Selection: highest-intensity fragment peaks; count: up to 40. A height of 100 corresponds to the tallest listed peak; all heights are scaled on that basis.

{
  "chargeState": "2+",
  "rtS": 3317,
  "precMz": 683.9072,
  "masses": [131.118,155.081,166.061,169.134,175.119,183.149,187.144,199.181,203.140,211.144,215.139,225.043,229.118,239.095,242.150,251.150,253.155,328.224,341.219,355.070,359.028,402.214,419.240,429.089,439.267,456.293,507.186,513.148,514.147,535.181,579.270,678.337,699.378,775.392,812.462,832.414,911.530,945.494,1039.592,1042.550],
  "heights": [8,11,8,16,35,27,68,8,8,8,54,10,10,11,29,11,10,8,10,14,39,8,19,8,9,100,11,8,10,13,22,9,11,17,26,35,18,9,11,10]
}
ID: TLLQVLQDPALR [confident, 99%]
Error: +1.4 ppm; Cleavages seen: 6 of 11; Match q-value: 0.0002; Source protein: Thymocyte selection associated family member 2 (THEMIS2, F6VWQ7); Order taken from the database: T1-L2, Q4-V5, Q7-D8, P9-L11
Peak labels:
y1	175.12
a2	187.14
b2	215.14
int LQ	242.15
b3	328.22
int LQV	341.22
y4-NH3	439.27
y4	456.29
y6	699.38
y7	812.46
y9	1039.59

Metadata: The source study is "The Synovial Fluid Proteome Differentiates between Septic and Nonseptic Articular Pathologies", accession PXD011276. Organism of origin: Equus caballus. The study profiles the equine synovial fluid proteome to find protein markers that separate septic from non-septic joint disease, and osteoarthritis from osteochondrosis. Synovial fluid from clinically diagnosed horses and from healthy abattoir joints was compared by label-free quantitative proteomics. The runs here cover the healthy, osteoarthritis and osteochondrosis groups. Experimental condition: material: synovial fluid; health: healthy; collection: post mortem, abattoir; extract: ProteoMiner low-abundance protein enrichment, on-bead tryptic digest. Cleaved with trypsin. Note that the instrument was Q Exactive.